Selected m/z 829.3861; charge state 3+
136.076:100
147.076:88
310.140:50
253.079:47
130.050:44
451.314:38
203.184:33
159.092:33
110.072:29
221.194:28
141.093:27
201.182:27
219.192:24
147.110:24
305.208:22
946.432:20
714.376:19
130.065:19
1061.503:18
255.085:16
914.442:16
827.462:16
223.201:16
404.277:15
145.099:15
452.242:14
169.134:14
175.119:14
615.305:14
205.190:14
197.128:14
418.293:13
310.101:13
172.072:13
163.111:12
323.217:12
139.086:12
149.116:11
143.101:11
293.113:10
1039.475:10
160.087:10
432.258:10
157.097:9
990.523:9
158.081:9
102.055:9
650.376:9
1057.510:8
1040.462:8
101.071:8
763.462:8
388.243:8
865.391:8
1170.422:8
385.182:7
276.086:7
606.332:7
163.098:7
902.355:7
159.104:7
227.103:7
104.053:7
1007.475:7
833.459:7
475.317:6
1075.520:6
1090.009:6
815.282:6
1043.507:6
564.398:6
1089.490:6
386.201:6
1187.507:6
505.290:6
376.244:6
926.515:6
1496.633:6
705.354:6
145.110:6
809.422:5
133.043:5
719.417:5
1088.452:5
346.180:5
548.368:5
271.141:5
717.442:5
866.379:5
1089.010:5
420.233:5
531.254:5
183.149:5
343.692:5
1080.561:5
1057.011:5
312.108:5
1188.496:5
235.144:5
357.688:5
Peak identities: 147.076 [y1 +Q]; 310.140 [y2 +Y]; 1496.633 [y12]; 452.242 [b1 +[iTRAQ8plex]-M[Oxidation]]; 615.305 [b2 +Y]; 714.376 [b3 +V]; 827.462 [b4 +L]; 990.523 [b5 +Y]; 946.432 [b13(2+)]; 1039.475 [b14(2+) +W]; 1089.010 [b15(2+) +V]; 130.050 [y1-NH3]; 293.113 [y2-NH3]; 650.376 [b3-CH4SO]; 763.462 [b4-CH4SO]; 101.071 [Imm-Q]; 102.055 [Imm-E]; 104.053 [Imm-M]; 136.076 [Imm-Y]; 159.092 [Imm-W]
Best candidate: [iTRAQ8plex]-M[Oxidation]YVLYPSSEDRDDWVYQ
Chance of being right: 0.99
PTMs: an iTRAQ 8-plex tag on the N-terminus and oxidation on M1
Precursor mass error: -2.0 ppm
Intensity explained: 35%
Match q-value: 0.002
Source protein: VCBS repeat-containing protein (C7M84_000902, A0A423TV81)
Organism: Penaeus vannamei
Observed mass: 2485.136 Da
Specificity: one end was not made by the enzyme

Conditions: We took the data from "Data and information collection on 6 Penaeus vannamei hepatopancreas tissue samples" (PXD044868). Material from Penaeus vannamei was analysed. Sample conditions: material: hepatopancreas; treatment: white spot syndrome virus infection; time: 12 h post infection. The peptides come from proteins digested with trypsin. For these measurements the instrument was Q Exactive HF.